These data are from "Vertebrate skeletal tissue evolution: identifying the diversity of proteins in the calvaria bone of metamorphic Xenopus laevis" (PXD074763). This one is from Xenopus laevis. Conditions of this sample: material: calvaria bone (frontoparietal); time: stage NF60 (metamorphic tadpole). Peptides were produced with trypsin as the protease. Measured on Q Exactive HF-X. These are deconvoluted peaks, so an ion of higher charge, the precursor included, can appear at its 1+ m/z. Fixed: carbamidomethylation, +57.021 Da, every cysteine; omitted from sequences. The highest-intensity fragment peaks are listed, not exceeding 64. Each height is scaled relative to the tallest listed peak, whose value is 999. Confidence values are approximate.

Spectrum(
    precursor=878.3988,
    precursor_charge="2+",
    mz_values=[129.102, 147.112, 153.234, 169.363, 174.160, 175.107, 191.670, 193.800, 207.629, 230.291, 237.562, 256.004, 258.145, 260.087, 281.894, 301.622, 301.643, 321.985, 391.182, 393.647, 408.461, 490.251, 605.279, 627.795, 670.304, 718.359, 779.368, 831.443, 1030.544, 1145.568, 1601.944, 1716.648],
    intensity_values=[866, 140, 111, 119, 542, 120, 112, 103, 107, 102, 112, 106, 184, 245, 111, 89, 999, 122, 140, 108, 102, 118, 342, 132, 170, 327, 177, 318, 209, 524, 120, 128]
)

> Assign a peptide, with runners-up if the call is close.
SDGSTYDAQIIDVDEK
Conf.: 0.99

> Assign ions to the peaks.
y1-H2O+: 129.102
y1+: 147.112
y2-H2O+: 258.145
b3+: 260.087
y3+: 391.182
y4+: 490.251
y5+: 605.279
y6+: 718.359
y7+: 831.443
y9+: 1030.544
y10+: 1145.568

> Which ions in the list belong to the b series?
b3.

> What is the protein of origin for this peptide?
Serine protease HTRA1 (htra1, A6YFB5), residues 212 to 227; it is shared, with other genes numbering 2.

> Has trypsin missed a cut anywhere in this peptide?
Missed sites: 0.

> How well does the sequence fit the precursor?
Theoretical m/z 878.3996; mass error -0.9 ppm.